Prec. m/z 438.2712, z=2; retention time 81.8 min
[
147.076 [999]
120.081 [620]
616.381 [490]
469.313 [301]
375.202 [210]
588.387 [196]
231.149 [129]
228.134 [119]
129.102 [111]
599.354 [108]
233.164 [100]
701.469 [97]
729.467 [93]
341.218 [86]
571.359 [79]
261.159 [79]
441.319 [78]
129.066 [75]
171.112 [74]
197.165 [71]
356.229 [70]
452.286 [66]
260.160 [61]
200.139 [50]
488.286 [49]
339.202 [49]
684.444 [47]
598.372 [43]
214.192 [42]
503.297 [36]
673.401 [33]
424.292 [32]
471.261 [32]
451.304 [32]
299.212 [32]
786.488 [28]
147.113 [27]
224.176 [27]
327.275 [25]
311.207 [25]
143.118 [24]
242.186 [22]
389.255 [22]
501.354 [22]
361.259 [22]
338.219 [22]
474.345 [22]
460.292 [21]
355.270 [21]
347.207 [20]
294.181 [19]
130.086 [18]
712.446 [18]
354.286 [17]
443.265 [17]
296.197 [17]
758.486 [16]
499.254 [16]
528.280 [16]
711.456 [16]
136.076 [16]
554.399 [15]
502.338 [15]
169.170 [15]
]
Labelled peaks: 120.081 is Imm-F; 129.066 is y2-H2O; 143.118 is int IG-CO; 147.076 is y2; 171.112 is int IG; 200.139 is int LN-CO; 214.192 is a2; 224.176 is b2-H2O; 228.134 is int LN; 233.164 is int LF-CO; 242.186 is b2; 260.160 is y3; 261.159 is int LF; 338.219 is b3-H2O; 339.202 is b3-NH3; 341.218 is int LNL; 356.229 is b3; 375.202 is int NLF; 441.319 is a4; 451.304 is b4-H2O; 452.286 is b4-NH3; 469.313 is b4; 488.286 is int LNLF; 588.387 is a5; 598.372 is b5-H2O; 599.354 is b5-NH3; 616.381 is b5; 701.469 is a6; 711.456 is b6-H2O; 712.446 is b6-NH3; 729.467 is b6; 786.488 is b7
Peptide call: KLNLFIGA - 99%
Mods: none | Chemical formula: C42H70N10O10 | Calculated monoisotopic mass: 874.5276 Da | Error: +0.2 ppm | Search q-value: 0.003 | Cleavage: one end was not made by the enzyme

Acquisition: Digestion was done with trypsin. Instrument: Orbitrap Exploris 480; fragmentation: HCD.